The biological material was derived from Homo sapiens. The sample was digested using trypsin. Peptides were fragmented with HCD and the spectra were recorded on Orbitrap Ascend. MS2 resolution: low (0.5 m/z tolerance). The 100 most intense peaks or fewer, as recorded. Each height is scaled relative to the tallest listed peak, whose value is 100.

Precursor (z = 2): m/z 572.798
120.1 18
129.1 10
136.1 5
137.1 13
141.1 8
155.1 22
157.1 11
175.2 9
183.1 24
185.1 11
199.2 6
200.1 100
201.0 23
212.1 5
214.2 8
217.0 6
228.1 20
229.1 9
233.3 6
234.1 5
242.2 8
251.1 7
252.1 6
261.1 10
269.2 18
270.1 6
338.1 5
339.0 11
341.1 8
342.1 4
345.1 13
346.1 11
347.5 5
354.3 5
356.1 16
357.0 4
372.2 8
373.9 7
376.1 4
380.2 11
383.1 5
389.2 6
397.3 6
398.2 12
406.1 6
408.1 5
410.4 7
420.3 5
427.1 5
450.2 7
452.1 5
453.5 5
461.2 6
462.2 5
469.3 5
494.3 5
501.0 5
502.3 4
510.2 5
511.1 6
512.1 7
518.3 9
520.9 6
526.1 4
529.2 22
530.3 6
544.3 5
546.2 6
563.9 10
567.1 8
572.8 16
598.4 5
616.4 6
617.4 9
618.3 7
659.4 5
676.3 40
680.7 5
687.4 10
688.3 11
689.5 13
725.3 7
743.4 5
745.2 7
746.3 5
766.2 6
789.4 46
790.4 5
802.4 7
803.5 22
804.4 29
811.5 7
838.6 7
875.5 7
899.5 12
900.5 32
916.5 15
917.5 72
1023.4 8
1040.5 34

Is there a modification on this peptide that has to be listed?
Yes. To report: a heavy SILAC label on K9.

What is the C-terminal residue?
Lysine, K.

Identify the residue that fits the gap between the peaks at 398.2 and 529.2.
With a residue mass of 131.0, methionine (M) matches the gap of 131.0.

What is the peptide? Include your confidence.
NLQLFMENK[+8.0142]
Confidence in the match: very strong

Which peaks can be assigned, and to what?
y_1: 155.1
y_2: 269.2
y_3: 398.2
y_4: 529.2
y_5: 676.3
y_6: 789.4
y_7: 917.5
b_2: 228.1
b_3: 356.1
b_4: 469.3
b_5: 616.4
y_1-H2O: 137.1
y_3-H2O: 380.2
y_7-H2O: 899.5
b_3-H2O: 338.1
b_5-H2O: 598.4
a_2: 200.1
b_3-NH3 or y_5++: 339.0
prec-H2O++: 563.9
imm(F): 120.1
b_3 13C: 357.0
y_4 13C: 530.3
y_6 13C: 790.4